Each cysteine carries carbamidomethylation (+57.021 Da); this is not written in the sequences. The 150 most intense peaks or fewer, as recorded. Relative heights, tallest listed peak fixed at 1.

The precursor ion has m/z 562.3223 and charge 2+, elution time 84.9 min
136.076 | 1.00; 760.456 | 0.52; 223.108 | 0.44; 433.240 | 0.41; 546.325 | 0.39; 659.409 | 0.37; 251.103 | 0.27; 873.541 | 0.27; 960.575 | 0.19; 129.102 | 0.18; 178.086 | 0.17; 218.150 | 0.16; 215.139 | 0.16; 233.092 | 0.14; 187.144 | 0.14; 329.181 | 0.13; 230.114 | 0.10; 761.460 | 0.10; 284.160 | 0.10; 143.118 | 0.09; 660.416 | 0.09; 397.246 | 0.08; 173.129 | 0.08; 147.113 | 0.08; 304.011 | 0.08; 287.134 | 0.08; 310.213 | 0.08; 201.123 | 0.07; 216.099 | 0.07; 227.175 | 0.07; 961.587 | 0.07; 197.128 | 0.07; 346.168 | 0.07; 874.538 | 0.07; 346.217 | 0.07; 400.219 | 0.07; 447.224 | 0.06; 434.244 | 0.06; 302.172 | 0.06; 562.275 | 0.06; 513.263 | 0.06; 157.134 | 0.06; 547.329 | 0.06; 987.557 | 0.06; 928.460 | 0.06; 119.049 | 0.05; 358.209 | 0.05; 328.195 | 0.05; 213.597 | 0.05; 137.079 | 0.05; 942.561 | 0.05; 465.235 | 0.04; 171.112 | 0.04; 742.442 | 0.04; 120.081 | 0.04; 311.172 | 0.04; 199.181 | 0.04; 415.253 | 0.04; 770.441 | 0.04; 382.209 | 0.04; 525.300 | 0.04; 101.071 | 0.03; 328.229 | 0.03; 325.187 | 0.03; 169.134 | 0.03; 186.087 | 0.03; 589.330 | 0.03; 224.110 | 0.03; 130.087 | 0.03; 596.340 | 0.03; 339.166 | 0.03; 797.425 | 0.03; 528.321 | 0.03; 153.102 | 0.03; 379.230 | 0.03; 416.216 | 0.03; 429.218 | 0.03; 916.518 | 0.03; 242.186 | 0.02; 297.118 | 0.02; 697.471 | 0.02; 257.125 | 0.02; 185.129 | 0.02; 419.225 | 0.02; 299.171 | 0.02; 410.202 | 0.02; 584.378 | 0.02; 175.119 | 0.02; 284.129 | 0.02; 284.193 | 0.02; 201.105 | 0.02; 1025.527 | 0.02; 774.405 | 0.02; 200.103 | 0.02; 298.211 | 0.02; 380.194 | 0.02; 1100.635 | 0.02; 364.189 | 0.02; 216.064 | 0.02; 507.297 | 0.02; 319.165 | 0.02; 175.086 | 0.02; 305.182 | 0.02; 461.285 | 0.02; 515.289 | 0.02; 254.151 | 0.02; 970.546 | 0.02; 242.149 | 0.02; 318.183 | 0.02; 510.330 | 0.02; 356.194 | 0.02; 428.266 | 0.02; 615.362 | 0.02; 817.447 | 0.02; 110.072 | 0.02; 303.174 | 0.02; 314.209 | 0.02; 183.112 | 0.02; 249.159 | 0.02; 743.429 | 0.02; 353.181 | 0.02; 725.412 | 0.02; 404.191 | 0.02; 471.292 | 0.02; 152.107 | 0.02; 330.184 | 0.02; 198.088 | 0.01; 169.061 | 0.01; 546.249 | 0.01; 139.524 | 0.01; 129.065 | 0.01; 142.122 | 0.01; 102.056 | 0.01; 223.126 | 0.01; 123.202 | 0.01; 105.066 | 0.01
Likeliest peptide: YSLTLLSQAK (0.99)
Modifications: none
Elemental formula: C51H86N12O16
Mass error: +1.4 ppm
Intensity explained: 69%
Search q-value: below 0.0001
Species: Helicobacter cinaedi
Observed mass: 1122.630 Da
Order not shown by the fragments: S7-Q8
What each peak is: 101.071 (imm(Q)), 129.102 (y1-18), 130.087 (y1-17), 136.076 (imm(Y)), 137.079 (imm(Y) iso1), 147.113 (y1), 187.144 (internal LT-28), 197.128 (internal LT-18), 198.088 (internal SQ-18), 199.181 (internal LL-28), 200.103 (internal QA), 201.123 (y2-17), 215.139 (internal LT), 216.099 (internal SQ), 218.150 (y2), 223.108 (a2), 224.110 (a2 iso1), 227.175 (internal LL), 233.092 (b2-18), 251.103 (b2), 284.160 (internal SLT-18), 287.134 (internal SQA), 302.172 (internal SLT), 303.174 (internal SLT iso1), 314.209 (internal LLS), 329.181 (y3-17), 330.184 (y3-17 iso1), 364.189 (b3), 400.219 (internal LSQA), 415.253 (internal SLTL), 416.216 (y4-17), 428.266 (y8-18(2+)), 433.240 (y4), 434.244 (y4 iso1), 447.224 (b4-18), 465.235 (b4), 546.325 (y5), 547.329 (y5 iso1), 659.409 (y6), 660.416 (y6 iso1), 742.442 (y7-18), 743.429 (y7-17), 760.456 (y7), 761.460 (y7 iso1), 873.541 (y8), 874.538 (y8 iso1), 942.561 (y9-18), 960.575 (y9), 961.587 (y9 iso1)

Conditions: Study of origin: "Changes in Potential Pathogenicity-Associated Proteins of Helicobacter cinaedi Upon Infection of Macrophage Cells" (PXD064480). The material is from Helicobacter cinaedi CCUG 18818 = ATCC BAA-847. Bacterial cells lysed in SDS/urea, reduced with DTT, alkylated with iodoacetamide, trypsin digested, StageTip desalted; nanoLC on 50 cm C18 column, Q Exactive HF-X DDA top-15 HCD; Mascot and X! Tandem search. Sample details: strain: ATCC BAA-847. Digestion enzyme: trypsin.